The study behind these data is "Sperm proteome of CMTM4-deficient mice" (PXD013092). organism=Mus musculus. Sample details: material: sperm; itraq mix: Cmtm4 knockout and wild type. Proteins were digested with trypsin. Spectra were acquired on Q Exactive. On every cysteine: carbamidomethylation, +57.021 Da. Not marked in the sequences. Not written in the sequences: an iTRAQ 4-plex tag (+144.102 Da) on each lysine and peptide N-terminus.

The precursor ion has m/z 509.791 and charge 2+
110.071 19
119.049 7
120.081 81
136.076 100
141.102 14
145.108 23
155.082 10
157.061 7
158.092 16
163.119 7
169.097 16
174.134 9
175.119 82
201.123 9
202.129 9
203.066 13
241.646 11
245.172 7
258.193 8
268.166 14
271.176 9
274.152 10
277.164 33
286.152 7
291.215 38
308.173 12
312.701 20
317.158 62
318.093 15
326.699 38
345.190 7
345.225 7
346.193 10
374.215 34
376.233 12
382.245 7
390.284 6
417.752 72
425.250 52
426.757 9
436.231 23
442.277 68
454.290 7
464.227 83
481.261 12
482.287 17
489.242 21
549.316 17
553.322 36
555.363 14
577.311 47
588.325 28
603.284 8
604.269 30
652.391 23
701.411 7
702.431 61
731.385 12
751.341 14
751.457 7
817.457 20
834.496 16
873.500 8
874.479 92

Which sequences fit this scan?
GDFIPGLR - 0.99

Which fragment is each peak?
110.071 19 ?
119.049 7 ?
120.081 81 Imm-F
136.076 100 ?
141.102 14 ?
145.108 23 cleaved tag
155.082 10 int(PG)
157.061 7 ?
158.092 16 y1-NH3
163.119 7 ?
169.097 16 ?
174.134 9 a1
175.119 82 y1
201.123 9 ?
202.129 9 b1
203.066 13 ?
241.646 11 ?
245.172 7 ?
258.193 8 ?
268.166 14 int(IPG)
271.176 9 y2-NH3
274.152 10 ?
277.164 33 ?
286.152 7 ?
291.215 38 ?
308.173 12 ?
312.701 20 ?
317.158 62 b2
318.093 15 ?
326.699 38 ?
345.190 7 ?
345.225 7 y3
346.193 10 ?
374.215 34 ?
376.233 12 ?
382.245 7 ?
390.284 6 ?
417.752 72 ?
425.250 52 y4-NH3
426.757 9 ?
436.231 23 a3
442.277 68 y4
454.290 7 ?
464.227 83 b3
481.261 12 ?
482.287 17 ?
489.242 21 ?
549.316 17 a4
553.322 36 ?
555.363 14 y5
577.311 47 b4
588.325 28 ?
603.284 8 ?
604.269 30 ?
652.391 23 ?
701.411 7 ?
702.431 61 y6
731.385 12 b6
751.341 14 ?
751.457 7 ?
817.457 20 y7
834.496 16 ?
873.500 8 ?
874.479 92 ?

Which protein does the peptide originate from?
Pyruvate dehydrogenase E1 component subunit alpha, somatic form, mitochondrial (Pdha1, P35486), residues 246 to 253.

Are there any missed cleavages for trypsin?
Missed cleavages: none.

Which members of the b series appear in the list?
b1, b2, b3, b4 and b6.